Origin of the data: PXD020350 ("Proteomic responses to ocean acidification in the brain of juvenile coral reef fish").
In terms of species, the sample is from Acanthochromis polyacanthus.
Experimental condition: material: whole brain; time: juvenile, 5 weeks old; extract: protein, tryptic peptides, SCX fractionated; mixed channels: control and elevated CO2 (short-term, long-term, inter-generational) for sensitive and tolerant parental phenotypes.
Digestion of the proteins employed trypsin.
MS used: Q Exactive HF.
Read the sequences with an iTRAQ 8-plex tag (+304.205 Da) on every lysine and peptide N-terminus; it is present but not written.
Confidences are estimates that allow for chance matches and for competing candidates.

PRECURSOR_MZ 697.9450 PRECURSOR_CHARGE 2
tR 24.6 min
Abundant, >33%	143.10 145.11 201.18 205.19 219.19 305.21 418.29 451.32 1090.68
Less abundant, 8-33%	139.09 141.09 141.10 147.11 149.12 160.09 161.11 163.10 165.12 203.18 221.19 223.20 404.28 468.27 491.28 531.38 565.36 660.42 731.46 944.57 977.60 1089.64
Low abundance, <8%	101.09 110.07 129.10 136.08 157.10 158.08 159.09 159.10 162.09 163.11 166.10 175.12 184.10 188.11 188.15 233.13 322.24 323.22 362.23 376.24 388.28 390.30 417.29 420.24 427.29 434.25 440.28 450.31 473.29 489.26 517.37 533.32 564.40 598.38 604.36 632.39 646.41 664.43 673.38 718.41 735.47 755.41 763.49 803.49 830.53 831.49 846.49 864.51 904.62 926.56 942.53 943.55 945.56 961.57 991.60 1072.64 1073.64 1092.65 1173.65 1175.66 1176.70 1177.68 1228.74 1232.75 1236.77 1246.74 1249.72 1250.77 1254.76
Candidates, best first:
#1 ILEAVNK, probability 99%
Mods: only the fixed ones; Molecular formula: C49[13C]14H111N15[15N]2O17; Precursor error: +0.0 ppm; Intensity explained: 24%; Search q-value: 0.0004; Measured neutral mass: 1393.875 Da
Fragment ions: 451.32 is y1, 565.36 is y2, 664.43 is y3, 735.47 is y4, 864.51 is y5, 977.60 is y6, 418.29 is b1, 531.38 is b2, 660.42 is b3, 731.46 is b4, 830.53 is b5, 944.57 is b6, 846.49 is y5-18, 926.56 is b6-18, 390.30 is a1, 305.21 is whole tag